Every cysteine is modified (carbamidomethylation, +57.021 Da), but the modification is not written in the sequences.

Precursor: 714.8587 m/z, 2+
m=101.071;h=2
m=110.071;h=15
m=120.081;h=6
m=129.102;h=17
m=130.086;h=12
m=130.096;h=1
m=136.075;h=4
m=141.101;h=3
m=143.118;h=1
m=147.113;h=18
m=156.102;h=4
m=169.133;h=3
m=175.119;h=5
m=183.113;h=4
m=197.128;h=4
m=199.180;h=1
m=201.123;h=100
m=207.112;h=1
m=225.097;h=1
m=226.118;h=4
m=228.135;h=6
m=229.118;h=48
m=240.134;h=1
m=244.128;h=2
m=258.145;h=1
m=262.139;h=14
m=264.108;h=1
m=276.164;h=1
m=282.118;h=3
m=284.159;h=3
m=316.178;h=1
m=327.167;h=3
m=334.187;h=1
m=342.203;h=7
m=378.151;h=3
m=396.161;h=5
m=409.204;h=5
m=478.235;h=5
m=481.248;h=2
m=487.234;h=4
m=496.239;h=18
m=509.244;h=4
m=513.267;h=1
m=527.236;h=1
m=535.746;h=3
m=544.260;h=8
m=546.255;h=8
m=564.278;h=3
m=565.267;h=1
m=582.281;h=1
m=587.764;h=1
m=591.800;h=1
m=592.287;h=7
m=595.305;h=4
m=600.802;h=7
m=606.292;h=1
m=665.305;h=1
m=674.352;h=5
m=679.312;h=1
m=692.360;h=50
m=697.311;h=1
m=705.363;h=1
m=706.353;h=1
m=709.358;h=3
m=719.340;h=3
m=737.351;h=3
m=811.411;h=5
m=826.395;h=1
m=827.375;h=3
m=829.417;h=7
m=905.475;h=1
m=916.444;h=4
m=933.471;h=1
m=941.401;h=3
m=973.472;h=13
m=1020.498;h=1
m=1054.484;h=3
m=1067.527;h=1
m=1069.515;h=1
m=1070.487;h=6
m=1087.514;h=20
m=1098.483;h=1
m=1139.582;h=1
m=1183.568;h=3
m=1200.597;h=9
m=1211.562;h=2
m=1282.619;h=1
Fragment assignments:
  110.07 immonium H
  120.08 immonium F
  129.10 y1-H2O
  130.09 y1-NH3
  147.11 y1
  169.13 int. PV-CO
  197.13 int. PV
  201.12 a2
  225.10 int. SH
  228.14 int. LN
  229.12 b2
  244.13 y2-H2O
  262.14 y2
  264.11 int. GSH-H2O
  282.12 int. GSH
  284.16 int. PVS
  334.19 int. HPV
  342.20 b3
  396.16 int. NGSH
  409.20 y3
  487.23 y9++
  496.24 y4
  513.27 b5
  535.75 y10-NH3++
  544.26 y10++
  546.26 int. PVSFD
  582.28 b6-H2O
  591.80 y11-H2O++
  592.29 y11-NH3++
  595.31 y5
  600.80 y11++
  674.35 y6-H2O
  692.36 y6
  709.36 a7
  719.34 b7-H2O
  737.35 b7
  811.41 y7-H2O
  829.42 y7
  905.48 a9
  916.44 y8
  933.47 b9
  973.47 y9
  1020.50 b10
  1070.49 y10-NH3
  1087.51 y10
  1183.57 y11-NH3
  1200.60 y11
Proposed peptides:
* DILNGSHPVSFDK (prob. 0.99)
Modified residues: none
Molecular formula: C63H97N17O21
Calculated mass: 1427.7045 Da
Mass error: -1.2 ppm
Share of listed intensity explained: 85%
Cleavages seen: 11 of 12
From protein: Talin-1 (TLN1, Q9Y490)

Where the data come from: Origin (species): Homo sapiens. Sample details: clinical group: rheumatoid arthritis; material: CD19+ B cells; treatment: tocilizumab; time: 4 months; method: LC-MS/MS Q Exactive. Spectra were acquired by HCD fragmentation.